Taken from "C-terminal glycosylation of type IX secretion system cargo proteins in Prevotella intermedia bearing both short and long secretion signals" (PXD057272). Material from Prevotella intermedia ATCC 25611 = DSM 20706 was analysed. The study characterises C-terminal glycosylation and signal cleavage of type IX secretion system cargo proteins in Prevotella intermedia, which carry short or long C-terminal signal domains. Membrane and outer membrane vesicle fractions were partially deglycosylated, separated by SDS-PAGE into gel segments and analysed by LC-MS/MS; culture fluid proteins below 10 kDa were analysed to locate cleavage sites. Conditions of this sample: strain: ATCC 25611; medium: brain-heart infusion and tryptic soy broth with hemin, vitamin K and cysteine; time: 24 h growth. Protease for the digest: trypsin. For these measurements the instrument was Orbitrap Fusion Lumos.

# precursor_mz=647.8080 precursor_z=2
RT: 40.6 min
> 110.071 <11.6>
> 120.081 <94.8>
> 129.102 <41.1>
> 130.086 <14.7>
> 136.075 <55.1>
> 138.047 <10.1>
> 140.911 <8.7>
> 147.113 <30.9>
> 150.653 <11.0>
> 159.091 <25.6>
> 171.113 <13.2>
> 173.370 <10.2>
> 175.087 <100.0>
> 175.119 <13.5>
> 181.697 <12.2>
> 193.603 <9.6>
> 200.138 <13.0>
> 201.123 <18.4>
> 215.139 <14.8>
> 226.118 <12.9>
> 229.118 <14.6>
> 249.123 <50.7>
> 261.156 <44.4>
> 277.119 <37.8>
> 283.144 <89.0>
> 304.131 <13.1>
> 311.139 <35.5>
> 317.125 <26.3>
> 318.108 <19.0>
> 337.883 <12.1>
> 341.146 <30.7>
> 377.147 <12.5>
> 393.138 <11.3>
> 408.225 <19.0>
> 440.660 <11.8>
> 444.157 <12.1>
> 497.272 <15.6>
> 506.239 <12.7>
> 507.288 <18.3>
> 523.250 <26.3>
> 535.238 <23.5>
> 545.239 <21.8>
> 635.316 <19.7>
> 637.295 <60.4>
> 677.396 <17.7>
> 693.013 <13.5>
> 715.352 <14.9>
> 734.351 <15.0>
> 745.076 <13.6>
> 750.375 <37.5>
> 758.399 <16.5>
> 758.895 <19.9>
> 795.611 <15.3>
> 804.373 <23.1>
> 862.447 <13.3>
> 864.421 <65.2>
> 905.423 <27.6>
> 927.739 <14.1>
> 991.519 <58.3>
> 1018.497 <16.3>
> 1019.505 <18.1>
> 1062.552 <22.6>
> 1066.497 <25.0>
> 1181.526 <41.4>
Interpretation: IDW[Oxidation]NINDFNK
Assignment confidence: good, 90%
Runners-up: none
Modified residues: oxidation on W3
Formula: C58H83N15O19
Theoretical neutral mass: 1293.5990 Da
Error: +1.9 ppm
Intensity explained: 36%
Order taken from the database: none
Fragment ions: 120.08 (immonium F); 129.10 (y_1-H2O); 130.09 (y_1-NH3); 147.11 (y_1); 159.09 (immonium W); 201.12 (a_2); 229.12 (b_2); 261.16 (y_2); 377.15 (int(NDF)); 408.23 (y_3); 523.25 (y_4); 545.24 (b_4); 637.30 (y_5); 750.38 (y_6); 864.42 (y_7); 1066.50 (y_8); 1181.53 (y_9)